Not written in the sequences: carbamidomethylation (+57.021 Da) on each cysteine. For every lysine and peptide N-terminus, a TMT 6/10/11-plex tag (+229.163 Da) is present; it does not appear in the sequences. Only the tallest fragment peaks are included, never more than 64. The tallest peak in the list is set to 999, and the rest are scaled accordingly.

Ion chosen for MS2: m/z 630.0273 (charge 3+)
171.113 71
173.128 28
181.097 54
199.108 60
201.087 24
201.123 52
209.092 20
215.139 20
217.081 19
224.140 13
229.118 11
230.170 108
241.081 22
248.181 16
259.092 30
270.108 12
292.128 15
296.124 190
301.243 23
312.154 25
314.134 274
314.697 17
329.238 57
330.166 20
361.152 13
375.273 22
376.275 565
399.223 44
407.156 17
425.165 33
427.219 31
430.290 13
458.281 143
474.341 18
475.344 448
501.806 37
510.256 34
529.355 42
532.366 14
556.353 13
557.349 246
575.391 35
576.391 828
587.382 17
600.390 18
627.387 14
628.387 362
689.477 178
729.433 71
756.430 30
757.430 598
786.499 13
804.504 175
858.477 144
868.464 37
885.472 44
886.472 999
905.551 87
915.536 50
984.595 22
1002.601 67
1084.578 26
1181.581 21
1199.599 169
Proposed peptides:
- VEVAEEPTDITVK	confident
PTMs: only the fixed ones
Precursor error: -0.3 ppm
Matched intensity: 93%
Bond coverage: 12 of 12
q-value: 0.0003
Measured neutral mass: 1887.060 Da
Peaks accounted for: int(VA) = 171.113, int(TV-CO) = 173.128, int(PT-H2O) = 181.097, int(PT) = 199.108, int(AE) = 201.087, int(TV) = 201.123, int(IT) = 215.139, int(TD) = 217.081, int(EV) = 229.118, whole tag = 230.170, int(EE-H2O) = 241.081, int(EE) = 259.092, int(PTD-H2O) = 296.124, a1 = 301.243, int(TDI-H2O) = 312.154, int(PTD) = 314.134, b1 = 329.238, int(TDI) = 330.166, y1 = 376.275, int(PTDI) = 427.219, a2 = 430.290, b2 = 458.281, y2 = 475.344, y7^2+ = 501.806, a3 = 529.355, b3 = 557.349, y3 = 576.391, a4 = 600.390, b4 = 628.387, y4 = 689.477, a5 = 729.433, b5 = 757.430, y5-H2O = 786.499, y5 = 804.504, a6 = 858.477, b6-H2O = 868.464, b6 = 886.472, y6 = 905.551, y7-H2O = 984.595, y7 = 1002.601, b8 = 1084.578, b9-H2O = 1181.581, b9 = 1199.599

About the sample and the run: The sample was taken from Arabidopsis thaliana. Conditions of this sample: material: seedling. The proteins had been digested by trypsin. MS instrument: Q Exactive | fragmentation: HCD.